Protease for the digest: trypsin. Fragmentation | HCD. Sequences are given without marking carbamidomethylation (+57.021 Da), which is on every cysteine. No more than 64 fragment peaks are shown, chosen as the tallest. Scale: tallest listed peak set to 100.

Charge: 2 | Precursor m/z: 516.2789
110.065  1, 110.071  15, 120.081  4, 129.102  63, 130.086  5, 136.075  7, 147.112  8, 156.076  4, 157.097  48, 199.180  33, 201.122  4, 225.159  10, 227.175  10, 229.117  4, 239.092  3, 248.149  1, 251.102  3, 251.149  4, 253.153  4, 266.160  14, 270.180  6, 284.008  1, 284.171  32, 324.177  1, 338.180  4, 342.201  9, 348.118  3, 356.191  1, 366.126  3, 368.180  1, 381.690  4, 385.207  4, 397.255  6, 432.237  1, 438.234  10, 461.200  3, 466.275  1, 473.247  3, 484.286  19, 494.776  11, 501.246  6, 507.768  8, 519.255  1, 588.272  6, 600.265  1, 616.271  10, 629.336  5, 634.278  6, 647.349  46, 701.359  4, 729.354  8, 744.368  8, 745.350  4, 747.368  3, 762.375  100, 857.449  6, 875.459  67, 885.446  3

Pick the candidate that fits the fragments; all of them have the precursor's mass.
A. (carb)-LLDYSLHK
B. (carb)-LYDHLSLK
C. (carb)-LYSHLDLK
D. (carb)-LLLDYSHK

Answer: A

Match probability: 0.99
Fragment ions: 762.375 is y6, 875.459 is y7, 129.102 is a1, 157.097 is b1, 647.349 is y5, 284.171 is y2, 484.286 is y4, 110.071 is Imm-H, 266.160 is y2-18, 438.234 is y7^2+, 147.112 is y1, 507.768 is parent-17^2+, 744.368 is y6-18, 136.075 is Imm-Y, 270.180 is b2, 501.246 is int. YSLH, 397.255 is y3, 857.449 is y7-18, 130.086 is y1-17, 629.336 is y5-18, 745.350 is y6-17, 385.207 is b3, 381.690 is y6^2+, 251.149 is int. LH, 338.180 is int. SLH, 229.117 is int. LD, 201.122 is int. SL, 251.102 is int. YS, 366.126 is int. DYS, 348.118 is int. DYS-18, 885.446 is b7, 324.177 is y5^2+, 466.275 is y4-18